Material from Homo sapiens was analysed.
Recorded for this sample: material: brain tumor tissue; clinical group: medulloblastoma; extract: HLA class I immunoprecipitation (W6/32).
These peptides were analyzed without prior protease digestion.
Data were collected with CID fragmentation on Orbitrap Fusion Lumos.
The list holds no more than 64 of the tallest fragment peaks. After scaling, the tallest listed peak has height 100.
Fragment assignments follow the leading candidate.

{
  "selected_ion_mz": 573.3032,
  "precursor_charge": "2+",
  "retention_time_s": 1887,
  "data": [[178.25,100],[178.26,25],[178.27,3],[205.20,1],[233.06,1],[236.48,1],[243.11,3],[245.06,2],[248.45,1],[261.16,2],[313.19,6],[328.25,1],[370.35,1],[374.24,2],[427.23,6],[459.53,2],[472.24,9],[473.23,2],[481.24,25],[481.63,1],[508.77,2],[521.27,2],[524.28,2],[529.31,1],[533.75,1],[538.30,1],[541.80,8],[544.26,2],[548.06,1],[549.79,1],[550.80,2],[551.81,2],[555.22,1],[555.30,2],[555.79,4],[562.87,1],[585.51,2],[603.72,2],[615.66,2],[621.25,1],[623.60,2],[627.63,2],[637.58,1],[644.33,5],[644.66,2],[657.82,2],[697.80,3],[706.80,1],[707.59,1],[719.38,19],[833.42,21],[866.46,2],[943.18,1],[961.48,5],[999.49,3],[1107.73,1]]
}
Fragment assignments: 261.16 = y2 +NK, 374.24 = y3 +I, 521.27 = y4 +M(+15.99), 719.38 = y6 +PT, 833.42 = y7 +N, 961.48 = y8 +Q, 481.24 = y8^2, 313.19 = b3 +AIQ, 427.23 = b4 +N, 524.28 = b5 +P, 999.49 = b9, 472.24 = y8-H2O^2
Matches:
#1 AIQNPTM(+15.99)INK: near certain
Theoretical neutral mass: 1144.5910 Da
Error: +0.7 ppm
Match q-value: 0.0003
Source protein: Transcription factor Sp2 (SP2, Q02086)
Protein positions: 113-122
Protein's organism: Homo sapiens
Precursor neutral mass: 1144.592 Da
Stretches of unproven order: A1-I2